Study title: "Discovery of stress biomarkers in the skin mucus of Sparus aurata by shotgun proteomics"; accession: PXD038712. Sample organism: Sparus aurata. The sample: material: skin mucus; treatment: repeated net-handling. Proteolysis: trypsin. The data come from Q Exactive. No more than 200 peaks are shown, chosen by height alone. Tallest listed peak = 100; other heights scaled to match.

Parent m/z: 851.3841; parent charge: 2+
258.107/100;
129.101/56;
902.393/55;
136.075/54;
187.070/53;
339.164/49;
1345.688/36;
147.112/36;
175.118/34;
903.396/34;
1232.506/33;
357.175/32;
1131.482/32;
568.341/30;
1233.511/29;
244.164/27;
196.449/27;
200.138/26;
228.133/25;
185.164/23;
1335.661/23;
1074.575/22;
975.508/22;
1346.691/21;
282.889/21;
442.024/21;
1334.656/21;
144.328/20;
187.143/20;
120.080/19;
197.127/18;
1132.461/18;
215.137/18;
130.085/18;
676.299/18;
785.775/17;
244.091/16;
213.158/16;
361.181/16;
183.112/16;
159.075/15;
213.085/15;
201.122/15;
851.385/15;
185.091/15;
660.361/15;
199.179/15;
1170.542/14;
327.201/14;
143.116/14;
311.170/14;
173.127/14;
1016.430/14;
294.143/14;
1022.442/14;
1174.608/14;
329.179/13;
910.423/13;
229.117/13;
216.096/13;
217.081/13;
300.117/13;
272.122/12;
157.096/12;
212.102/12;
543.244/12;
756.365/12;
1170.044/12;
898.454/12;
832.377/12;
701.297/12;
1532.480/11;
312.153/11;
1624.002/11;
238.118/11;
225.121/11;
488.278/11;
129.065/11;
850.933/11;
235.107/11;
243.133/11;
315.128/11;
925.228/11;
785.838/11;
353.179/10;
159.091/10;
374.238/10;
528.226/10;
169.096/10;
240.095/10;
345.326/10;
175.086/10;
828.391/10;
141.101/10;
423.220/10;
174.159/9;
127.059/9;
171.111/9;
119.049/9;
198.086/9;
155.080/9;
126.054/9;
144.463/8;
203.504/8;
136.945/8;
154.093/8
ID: ELNLTDNPEWEGER
Chance of being right: 0.90
Modified residues: none | Precursor mass error: -6.2 ppm | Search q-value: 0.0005 | Taxon: Sparus aurata | Measured neutral mass: 1700.754 Da | Order not shown by the fragments: E1-L2, T5-D6, P8-E9, W10-E11, G12-E13
Identified fragments:
902.393	y7
339.164	b3-H2O
175.118	y1
903.396	y7 M+1
1232.506	y10
357.175	b3
1233.511	y10 M+1
215.137	a2
676.299	y5
361.181	y3
851.385	p++
1016.430	y8
329.179	a3
225.121	b2-H2O
243.133	b2
159.091	W immonium